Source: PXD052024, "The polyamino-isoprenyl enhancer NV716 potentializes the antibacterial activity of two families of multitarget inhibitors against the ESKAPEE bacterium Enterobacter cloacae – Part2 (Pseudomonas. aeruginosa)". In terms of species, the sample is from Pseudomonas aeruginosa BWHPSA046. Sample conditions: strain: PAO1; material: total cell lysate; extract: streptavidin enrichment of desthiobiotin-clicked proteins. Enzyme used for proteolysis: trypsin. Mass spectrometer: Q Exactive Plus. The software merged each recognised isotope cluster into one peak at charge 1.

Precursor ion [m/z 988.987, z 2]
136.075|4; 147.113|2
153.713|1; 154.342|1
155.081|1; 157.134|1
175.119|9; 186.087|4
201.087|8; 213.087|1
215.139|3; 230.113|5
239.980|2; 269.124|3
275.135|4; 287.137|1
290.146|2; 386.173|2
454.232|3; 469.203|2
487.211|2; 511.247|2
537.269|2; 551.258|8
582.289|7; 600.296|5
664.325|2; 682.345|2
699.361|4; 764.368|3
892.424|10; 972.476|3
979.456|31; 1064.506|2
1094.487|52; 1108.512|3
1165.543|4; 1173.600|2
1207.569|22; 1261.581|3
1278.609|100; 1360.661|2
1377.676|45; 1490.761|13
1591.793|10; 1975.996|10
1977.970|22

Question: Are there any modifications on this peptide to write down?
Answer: No.

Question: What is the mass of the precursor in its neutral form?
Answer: Evaluating 2 × (m/z − 1.00728) gives 1975.959 Da.

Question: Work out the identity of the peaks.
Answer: y1 +R at 175.12, y2 +D at 290.15, y4 +NF at 551.26, y6 +NV at 764.37, y8 +GA at 892.42, y9 +S at 979.46, y10 +D at 1094.49, y11 +I at 1207.57, y12 +A at 1278.61, y13 +V at 1377.68, y14 +L at 1490.76, y15 +T at 1591.79, b2 +AE at 201.09, b4 +GQ at 386.17, b5 +T at 487.21, b6 +L at 600.30, b7 +V at 699.36, y12-NH3 at 1261.58, y13-NH3 at 1360.66, b5-H2O at 469.20, b6-H2O at 582.29, b7-NH3 at 682.35, a3 at 230.11, internal GQ at 186.09, internal TL at 215.14, internal GQT-H2O at 269.12, internal GQT at 287.14

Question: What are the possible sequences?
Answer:
#1 AEGQTLVAIDSGANVNFDR (prob. 0.99)

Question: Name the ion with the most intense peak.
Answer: The m/z 1278.609 peak is y12, meaning the last 12 residues (AIDSGANVNFDR), charge 1+.

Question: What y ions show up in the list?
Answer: y1, y2, y4, y6, y8, y9, y10, y11, y12, y13, y14 and y15.

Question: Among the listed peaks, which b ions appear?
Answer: b2, b4, b5, b6 and b7.